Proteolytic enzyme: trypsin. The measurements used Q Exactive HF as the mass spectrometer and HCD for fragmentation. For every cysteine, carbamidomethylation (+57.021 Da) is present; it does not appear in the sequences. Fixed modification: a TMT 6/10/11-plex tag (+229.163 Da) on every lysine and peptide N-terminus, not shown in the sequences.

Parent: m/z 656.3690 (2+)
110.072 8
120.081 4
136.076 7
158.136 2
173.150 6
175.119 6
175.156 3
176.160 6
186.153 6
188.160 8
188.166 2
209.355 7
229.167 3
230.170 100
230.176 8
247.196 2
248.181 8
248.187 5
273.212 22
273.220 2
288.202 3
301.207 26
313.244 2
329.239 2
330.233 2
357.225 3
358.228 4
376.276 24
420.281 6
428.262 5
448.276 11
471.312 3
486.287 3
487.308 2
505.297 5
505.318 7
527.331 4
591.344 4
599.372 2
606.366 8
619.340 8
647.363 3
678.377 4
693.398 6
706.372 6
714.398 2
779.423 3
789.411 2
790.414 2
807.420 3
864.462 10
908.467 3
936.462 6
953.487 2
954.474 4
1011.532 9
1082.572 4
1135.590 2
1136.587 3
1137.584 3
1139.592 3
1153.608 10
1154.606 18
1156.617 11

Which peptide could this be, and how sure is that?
{"AFGNSTEK": "99%"}

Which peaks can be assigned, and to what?
376.28: y1
505.32: y2
606.37: y3
693.40: y4
864.46: y6
1011.53: y7
301.21: b1
448.28: b2
505.30: b3
619.34: b4
706.37: b5
807.42: b6
936.46: b7
487.31: y2-H2O
790.41: y5-NH3
789.41: b6-H2O
273.21: a1
420.28: a2
591.34: a4
678.38: a5
779.42: a6
908.47: a7
647.36: parent-H2O 2+
120.08: imm F
230.17: tag ion

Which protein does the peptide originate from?
Ubiquitin carboxyl-terminal hydrolase 16 (USP16, Q9Y5T5), residues 326 to 333.

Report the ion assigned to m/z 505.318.
The peak at m/z 505.318 is y2: the last 2 residues (EK), charge 1+.

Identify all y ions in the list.
y1, y2, y3, y4, y6 and y7.